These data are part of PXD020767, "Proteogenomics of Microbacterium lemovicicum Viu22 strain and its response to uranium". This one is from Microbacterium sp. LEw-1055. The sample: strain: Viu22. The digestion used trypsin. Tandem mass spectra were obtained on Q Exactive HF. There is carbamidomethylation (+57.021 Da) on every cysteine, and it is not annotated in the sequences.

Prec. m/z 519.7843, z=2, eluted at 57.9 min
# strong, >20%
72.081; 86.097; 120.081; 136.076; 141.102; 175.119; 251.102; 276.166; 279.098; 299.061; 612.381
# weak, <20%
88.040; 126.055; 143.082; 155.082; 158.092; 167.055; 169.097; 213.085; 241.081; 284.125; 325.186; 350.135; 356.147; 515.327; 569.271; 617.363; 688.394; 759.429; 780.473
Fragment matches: 72.08 -> imm(V); 86.10 -> imm(L/I); 88.04 -> imm(D); 158.09 -> y1-NH3; 175.12 -> y1; 241.08 -> b2-H2O; 284.13 -> int. DPA; 325.19 -> int. PGAV; 356.15 -> b3; 515.33 -> y5; 612.38 -> y6; 780.47 -> y8
Peptide candidates:
  (ac)-TDPAPGAVLR (confidence 99%)
Modifications: acetylation on the N-terminus; Elemental formula: C45H75N13O15; Monoisotopic mass: 1037.5506 Da; Mass error: +3.4 ppm; Share of listed intensity explained: 37%; Backbone bonds with an ion: 5 of 9; Measured neutral mass: 1037.554 Da